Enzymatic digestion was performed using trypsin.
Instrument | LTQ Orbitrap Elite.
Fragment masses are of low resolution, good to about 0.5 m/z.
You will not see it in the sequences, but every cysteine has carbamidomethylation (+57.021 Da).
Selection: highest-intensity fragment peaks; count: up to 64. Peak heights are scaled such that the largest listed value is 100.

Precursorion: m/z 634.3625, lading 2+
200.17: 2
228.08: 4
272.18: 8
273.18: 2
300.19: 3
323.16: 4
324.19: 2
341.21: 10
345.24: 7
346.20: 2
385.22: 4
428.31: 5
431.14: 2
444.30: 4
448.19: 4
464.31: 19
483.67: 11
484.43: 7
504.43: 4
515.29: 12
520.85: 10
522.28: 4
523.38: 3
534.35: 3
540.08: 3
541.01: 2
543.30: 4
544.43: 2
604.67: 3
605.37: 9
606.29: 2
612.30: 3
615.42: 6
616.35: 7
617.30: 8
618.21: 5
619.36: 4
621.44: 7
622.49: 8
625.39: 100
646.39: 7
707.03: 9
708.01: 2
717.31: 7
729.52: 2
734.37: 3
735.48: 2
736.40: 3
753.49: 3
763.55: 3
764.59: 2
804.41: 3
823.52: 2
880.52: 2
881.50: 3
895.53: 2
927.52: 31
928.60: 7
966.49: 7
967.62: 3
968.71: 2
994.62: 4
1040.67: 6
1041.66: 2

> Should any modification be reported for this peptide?
No.

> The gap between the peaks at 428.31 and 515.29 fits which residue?
The peaks are 86.98 apart, matching serine (S) with residue mass 87.03.

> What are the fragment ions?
{"428.31": "y4", "515.29": "y5", "646.39": "y6", "717.31": "y7", "927.52": "y9", "464.31": "y9^2", "1040.67": "y10", "520.85": "y10^2", "228.08": "b2", "341.21": "b3", "622.49": "b6", "753.49": "b7", "323.16": "b3-H2O", "534.35": "b5-NH3", "605.37": "b6-NH3", "736.40": "b7-NH3", "823.52": "b8-NH3", "200.17": "a2", "625.39": "precursor-H2O^2", "606.29": "b6-NH3 13C", "928.60": "y9 13C", "1041.66": "y10 13C"}

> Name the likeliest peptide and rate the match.
QVLPLAMSPVGR [0.99]

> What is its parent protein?
MP44 (Tb11.03.0180, Q387F6), residues 345 to 356.

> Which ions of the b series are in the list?
b2, b3, b6 and b7.

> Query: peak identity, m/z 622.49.
The peak at m/z 622.49 is the ion b6, which here means the first 6 residues (QVLPLA), charge 1+.

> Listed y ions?
y4, y5, y6, y7, y9 and y10.